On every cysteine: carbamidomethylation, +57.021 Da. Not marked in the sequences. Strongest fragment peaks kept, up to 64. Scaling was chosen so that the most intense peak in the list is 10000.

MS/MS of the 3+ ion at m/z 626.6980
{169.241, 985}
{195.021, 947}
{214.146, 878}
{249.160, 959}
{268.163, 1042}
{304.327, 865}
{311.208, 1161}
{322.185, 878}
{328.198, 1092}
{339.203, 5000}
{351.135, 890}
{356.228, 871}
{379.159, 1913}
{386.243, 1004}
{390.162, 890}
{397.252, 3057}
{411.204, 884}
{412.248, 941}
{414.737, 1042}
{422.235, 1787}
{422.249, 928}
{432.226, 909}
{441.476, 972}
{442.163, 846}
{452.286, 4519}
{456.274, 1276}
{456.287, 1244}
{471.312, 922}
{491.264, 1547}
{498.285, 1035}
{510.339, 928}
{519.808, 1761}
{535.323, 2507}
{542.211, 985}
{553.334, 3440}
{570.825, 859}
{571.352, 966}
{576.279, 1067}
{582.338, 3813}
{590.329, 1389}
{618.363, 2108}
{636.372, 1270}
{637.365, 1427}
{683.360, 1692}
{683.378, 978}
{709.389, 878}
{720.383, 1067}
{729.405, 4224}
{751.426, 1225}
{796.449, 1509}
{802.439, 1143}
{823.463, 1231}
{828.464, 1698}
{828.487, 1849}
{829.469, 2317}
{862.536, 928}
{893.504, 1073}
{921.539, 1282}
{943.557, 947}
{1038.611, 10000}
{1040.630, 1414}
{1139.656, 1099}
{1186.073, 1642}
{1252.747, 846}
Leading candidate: VSTPAGLITPIVFNAHIK, 0.90
Elemental formula: C88H144N22O23; Precursor mass error: -2.8 ppm; Cleavages seen: 7 of 17; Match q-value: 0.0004; Species: Homo sapiens; Measured neutral mass: 1877.072 Da; Residues the ladder does not order: V1-L7, P10-I11, N14-A15, H16-K18
Explained peaks: 397.252 is y3, 582.338 is y5, 729.405 is y6, 828.464 is y7, 414.737 is y7^2+, 1038.611 is y9, 519.808 is y9^2+, 1139.656 is y10, 1252.747 is y11, 618.363 is y11-NH3^2+, 322.185 is int AHI, 339.203 is int PAGL, 432.226 is int VFNA, 452.286 is int PAGLI, 553.334 is int PAGLIT

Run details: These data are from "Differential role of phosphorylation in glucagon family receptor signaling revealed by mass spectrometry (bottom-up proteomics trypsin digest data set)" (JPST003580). The biological material was derived from Homo sapiens. FreeStyle 293-F lysates; anti-FLAG (or streptavidin) enrichment on AssayMap Bravo; reduction, alkylation, trypsin/Lys-C digest; nanoElute C18 80 min gradient on timsTOF Pro, DDA-PASEF and DIA-PASEF; Mascot search and Skyline quantification. Conditions of this sample: strain: FreeStyle 293-F; material: cells; treatment: glucagon (1-29); dose: 1 µM; time: 10 min. The protein sample was treated with trypsin for digestion.